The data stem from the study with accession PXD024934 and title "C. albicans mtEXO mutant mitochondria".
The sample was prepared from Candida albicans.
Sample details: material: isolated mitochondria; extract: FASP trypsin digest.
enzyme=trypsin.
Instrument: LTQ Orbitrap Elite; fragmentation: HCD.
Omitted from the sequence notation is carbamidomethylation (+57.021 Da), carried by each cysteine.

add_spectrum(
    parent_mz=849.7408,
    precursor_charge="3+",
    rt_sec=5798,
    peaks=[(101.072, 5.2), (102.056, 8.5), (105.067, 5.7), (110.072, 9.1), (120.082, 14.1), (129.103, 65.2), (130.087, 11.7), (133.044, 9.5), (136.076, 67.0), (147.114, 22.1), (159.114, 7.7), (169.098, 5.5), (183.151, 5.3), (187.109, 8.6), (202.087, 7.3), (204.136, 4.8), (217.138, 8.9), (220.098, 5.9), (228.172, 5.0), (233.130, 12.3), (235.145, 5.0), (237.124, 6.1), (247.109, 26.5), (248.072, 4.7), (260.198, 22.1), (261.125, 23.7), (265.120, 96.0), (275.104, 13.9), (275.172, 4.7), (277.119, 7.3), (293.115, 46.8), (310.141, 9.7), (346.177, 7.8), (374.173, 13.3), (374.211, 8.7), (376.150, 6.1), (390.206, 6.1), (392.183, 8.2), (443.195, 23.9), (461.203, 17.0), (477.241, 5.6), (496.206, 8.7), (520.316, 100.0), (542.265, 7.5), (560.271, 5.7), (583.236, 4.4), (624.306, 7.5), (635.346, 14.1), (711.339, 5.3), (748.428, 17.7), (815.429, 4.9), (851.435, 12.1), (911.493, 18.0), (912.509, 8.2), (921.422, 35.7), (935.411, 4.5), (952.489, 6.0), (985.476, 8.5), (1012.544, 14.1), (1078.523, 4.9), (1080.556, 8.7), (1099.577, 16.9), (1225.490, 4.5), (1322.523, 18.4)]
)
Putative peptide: EYVSVKPPN[+0.9840]GESCSTYLDPYIK, probability 90%
Modifications: deamidation on N9; Share of listed intensity explained: 75%; Backbone bonds with an ion: 12 of 21; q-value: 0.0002; Protein: Pleiotropic ABC efflux transporter of multiple drugs CDR1 (CDR1, Q5ANA3); Residues: 1406-1427; Protein's organism: Candida albicans; Residues whose order the peaks leave open: E1-Y2, S4-V5, P7-C13, P19-Y20
Ion assignments:
147.11 → y1
260.20 → y2
520.32 → y4
635.35 → y5
748.43 → y6
911.49 → y7
1012.54 → y8
1099.58 → y9
921.42 → y16 2+
985.48 → y17 2+
1078.52 → y19 2+
293.12 → b2
392.18 → b3
129.10 → y1-H2O
130.09 → y1-NH3
275.10 → b2-H2O
374.17 → b3-H2O
461.20 → b4-H2O
560.27 → b5-H2O
102.06 → a1
265.12 → a2
159.11 → internal VS-CO
169.10 → internal VS-H2O
187.11 → internal VS
228.17 → internal VK
233.13 → internal PY-CO
248.07 → internal SC
261.13 → internal PY
310.14 → internal PPN[+0.9840]
374.21 → internal PYI
376.15 → internal DPY
496.21 → internal PPN[+0.9840]GE
583.24 → internal PPN[+0.9840]GES
133.04 → imm. C(cam)
136.08 → imm. Y